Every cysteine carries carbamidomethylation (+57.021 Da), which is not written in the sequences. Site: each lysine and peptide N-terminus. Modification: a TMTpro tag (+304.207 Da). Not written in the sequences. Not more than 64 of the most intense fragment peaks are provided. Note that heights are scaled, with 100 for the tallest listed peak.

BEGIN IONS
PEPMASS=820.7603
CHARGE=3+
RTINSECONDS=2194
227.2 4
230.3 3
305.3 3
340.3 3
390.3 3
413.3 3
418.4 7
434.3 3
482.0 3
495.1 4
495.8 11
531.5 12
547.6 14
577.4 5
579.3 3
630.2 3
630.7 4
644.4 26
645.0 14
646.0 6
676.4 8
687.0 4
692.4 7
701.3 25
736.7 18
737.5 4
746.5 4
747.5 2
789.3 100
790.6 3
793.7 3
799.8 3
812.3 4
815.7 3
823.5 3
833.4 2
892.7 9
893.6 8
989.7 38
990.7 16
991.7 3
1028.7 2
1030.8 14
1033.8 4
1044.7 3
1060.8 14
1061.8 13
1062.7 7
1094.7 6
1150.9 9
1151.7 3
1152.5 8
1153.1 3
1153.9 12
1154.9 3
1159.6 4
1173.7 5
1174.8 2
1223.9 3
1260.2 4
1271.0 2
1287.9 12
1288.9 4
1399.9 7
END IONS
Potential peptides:
1. VRTEEAAPEIAPSEVSGGGGSR - fairly high, 90%
Modified residues: only the fixed ones
Elemental formula: C96[13C]7H171N29[15N]2O38
Monoisotopic mass: 2459.2577 Da
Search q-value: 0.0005
From protein: Contactin-3 (Cntn3, Q07409)
Location: 693-714
Precursor neutral mass: 2459.259 Da
Fragment ions:
577.4: y7
676.4: y8
892.7: y10
989.7: y11
1060.8: y12
1173.7: y13
1399.9: y15
790.6: b4
1287.9: b9
701.3: b10++
1044.7: b7-NH3
1174.8: y13 M+1
1288.9: b9 M+1

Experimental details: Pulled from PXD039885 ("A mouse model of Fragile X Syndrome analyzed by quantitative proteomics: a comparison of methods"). Organism(s): Mus musculus. Experimental condition: material: cerebellum; tmt mix: wild type and Fmr1 knockout. Cleavage enzyme: trypsin. Spectra were acquired by HCD fragmentation; the instrument was Orbitrap Eclipse. Fragment masses are of low resolution, good to about 0.5 m/z.